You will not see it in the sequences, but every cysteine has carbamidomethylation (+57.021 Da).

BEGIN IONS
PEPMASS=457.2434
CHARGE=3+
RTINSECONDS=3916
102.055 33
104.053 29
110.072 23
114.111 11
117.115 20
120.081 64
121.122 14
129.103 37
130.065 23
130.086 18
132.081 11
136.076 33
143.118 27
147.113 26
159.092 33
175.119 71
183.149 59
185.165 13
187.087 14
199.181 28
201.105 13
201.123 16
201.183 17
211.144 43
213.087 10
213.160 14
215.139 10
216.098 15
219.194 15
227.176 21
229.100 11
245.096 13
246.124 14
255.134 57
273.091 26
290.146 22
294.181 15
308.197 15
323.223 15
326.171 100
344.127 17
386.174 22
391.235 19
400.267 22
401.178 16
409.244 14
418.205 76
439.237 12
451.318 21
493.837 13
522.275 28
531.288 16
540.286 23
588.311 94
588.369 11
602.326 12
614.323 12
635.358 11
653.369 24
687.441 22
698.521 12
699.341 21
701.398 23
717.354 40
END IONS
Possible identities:
- MPPLTLEGIQDR - 99%
Calculated monoisotopic mass: 1368.7071 Da
Precursor error: +0.9 ppm
Intensity explained: 35%
Source protein: Acyl carrier protein, mitochondrial (NDUFAB1, O14561)
Location: 71-82
Residues whose order the peaks leave open: M1-P2, P3-L4
Peak assignments:
588.311	y5
418.205	y3
175.119	y1
717.354	y6
102.055	imm(E)
104.053	imm(M)
522.275	b5-H2O
653.369	b6
540.286	b5
290.146	y2
699.341	y6-H2O
531.288	y4
401.178	y3-NH3
308.197	int PPL
409.244	int PPLT
201.105	a2
439.237	b4
635.358	b6-H2O
229.100	b2

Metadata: This one is from Homo sapiens. Sample details: material: kidney tissue; method: LC-MS/MS, Q Exactive HF. These are HCD spectra.